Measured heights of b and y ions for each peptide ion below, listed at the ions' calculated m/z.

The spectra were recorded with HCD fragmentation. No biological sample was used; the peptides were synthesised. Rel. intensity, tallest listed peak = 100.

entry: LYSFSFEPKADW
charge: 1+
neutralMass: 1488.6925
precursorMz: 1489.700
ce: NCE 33
mzs: [205.097, 277.155, 320.124, 364.187, 391.161, 519.256, 616.309, 745.356, 874.398, 892.420, 979.452, 1126.520, 1170.583, 1213.552, 1285.610]
intensities: [8, 13, 4, 8, 2, 21, 100, 6, 3, 2, 2, 1, 5, 2, 6]
ion: ["y1", "b2", "y2", "b3", "y3", "y4", "y5", "b6", "b7", "y7", "y8", "y9", "b10", "y10", "b11"]

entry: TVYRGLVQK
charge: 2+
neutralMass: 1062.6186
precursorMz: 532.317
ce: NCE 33
mzs: [147.113, 201.123, 275.171, 345.700, 374.240, 395.235, 432.259, 459.264, 481.793, 520.288, 544.345, 577.309, 690.393, 700.446, 789.462, 863.510, 917.520, 962.578]
intensities: [33, 15, 14, 3, 6, 3, 6, 1, 5, 8, 4, 4, 46, 4, 100, 34, 45, 2]
ion: ["y1", "b2", "y2", "b6^2", "y3", "b7^2", "y7^2", "b8^2", "y8^2", "b4", "y5", "b5", "b6", "y6", "b7", "y7", "b8", "y8"]

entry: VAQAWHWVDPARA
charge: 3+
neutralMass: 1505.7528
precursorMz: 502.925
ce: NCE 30
mzs: [171.113, 207.627, 299.171, 414.246, 440.217, 476.243, 529.273, 569.283, 604.802, 628.341, 668.831, 704.349, 814.421, 951.480, 1137.559]
intensities: [24, 4, 6, 100, 10, 28, 16, 10, 21, 23, 21, 50, 41, 14, 4]
ion: ["b2", "y4^2", "b3", "y4", "b7^2", "y8^2", "y5", "y9^2", "y10^2", "y6", "y11^2", "y12^2", "y7", "y8", "y9"]